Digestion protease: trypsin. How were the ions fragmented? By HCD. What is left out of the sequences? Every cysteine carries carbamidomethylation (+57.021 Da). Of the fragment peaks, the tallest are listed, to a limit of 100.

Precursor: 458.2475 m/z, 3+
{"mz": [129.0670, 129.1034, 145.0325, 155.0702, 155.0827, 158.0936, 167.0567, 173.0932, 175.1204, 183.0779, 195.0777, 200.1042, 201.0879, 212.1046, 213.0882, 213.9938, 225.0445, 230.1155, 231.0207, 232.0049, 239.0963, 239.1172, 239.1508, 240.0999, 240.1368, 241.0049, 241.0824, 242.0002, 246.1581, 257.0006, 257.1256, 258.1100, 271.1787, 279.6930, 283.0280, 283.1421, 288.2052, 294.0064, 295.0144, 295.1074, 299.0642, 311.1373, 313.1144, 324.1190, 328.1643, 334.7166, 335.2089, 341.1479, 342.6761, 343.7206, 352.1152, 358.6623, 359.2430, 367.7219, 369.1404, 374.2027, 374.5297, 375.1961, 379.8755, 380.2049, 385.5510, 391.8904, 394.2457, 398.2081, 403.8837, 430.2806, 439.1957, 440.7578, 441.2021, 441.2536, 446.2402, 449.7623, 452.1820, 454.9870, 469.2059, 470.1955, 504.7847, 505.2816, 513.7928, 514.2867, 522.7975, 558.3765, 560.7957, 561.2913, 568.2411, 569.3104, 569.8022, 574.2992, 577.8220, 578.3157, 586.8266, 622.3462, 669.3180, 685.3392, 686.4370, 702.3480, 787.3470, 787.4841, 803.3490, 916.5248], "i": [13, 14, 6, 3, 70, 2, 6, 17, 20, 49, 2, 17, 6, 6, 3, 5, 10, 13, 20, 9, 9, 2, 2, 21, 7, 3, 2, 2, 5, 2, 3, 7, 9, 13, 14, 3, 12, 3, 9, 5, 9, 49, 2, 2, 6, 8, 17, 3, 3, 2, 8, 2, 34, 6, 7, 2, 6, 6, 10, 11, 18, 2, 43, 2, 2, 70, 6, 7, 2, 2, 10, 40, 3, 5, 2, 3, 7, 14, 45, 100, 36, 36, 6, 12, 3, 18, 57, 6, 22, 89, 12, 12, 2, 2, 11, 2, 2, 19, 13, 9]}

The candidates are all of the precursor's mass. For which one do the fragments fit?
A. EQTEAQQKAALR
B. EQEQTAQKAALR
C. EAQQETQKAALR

Choose C, EAQQETQKAALR. Count the b and y ions that match: 10 for A, 10 for B and 15 for C.

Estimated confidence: 99%
Ion assignments:
175.1204	y1
288.2052	y2
359.2430	y3
430.2806	y4
558.3765	y5
279.6930	y5^2+
686.4370	y6
343.7206	y6^2+
787.4841	y7
394.2457	y7^2+
916.5248	y8
522.7975	y9^2+
586.8266	y10^2+
622.3462	y11^2+
201.0879	b2
158.0936	y1-NH3
271.1787	y2-NH3
335.2089	y6-NH3^2+
449.7623	y8-H2O^2+
513.7928	y9-H2O^2+
514.2867	y9-NH3^2+
577.8220	y10-H2O^2+
578.3157	y10-NH3^2+
183.0779	b2-H2O
311.1373	b3-H2O
439.1957	b4-H2O
568.2411	b5-H2O
173.0932	a2
200.1042	int(AQ)
212.1046	int(TQ-H2O)
230.1155	int(TQ)
240.0999	int(QE-H2O)
257.1256	int(QQ)
258.1100	int(QE)
328.1643	int(AQQ)